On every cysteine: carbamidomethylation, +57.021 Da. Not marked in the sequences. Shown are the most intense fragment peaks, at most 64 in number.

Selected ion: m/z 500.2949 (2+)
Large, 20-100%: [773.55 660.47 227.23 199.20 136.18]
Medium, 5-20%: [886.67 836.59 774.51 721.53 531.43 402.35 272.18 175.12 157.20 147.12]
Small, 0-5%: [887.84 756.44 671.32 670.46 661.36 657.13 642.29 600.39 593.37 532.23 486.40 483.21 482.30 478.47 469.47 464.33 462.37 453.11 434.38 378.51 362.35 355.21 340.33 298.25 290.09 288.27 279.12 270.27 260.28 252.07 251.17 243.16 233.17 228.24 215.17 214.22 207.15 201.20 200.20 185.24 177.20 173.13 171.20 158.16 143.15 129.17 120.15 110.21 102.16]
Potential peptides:
1. LILEENLR (very high)
Molecular formula: C44H78N12O14
Explained intensity: 62%
Backbone bonds with an ion: 7 of 7
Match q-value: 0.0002
Source protein: Polyribonucleotide nucleotidyltransferase (pnp, Q9RSR1)
Residues: 312-319
Protein's organism: Deinococcus radiodurans
Neutral mass: 998.575 Da
Fragment matches:
773.55 → y_6
199.20 → a_2
660.47 → y_5
227.23 → b_2
531.43 → y_4
774.51 → y_6 isotope
175.12 → y_1
402.35 → y_3
886.67 → y_7
157.20 → y_1-H2O
288.27 → y_2
661.36 → y_5 isotope
532.23 → y_4 isotope
887.84 → y_7 isotope
340.33 → b_3
270.27 → y_2-H2O
469.47 → b_4

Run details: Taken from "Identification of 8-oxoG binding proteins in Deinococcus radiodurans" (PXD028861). Derived from Deinococcus radiodurans R1 = ATCC 13939 = DSM 20539. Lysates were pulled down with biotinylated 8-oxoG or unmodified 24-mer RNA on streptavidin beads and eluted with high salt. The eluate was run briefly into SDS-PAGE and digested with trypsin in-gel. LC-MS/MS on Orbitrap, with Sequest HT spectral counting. Proteins were cut into peptides with trypsin. Fragmentation by HCD. Fragment m/z values are accurate only to about 0.5.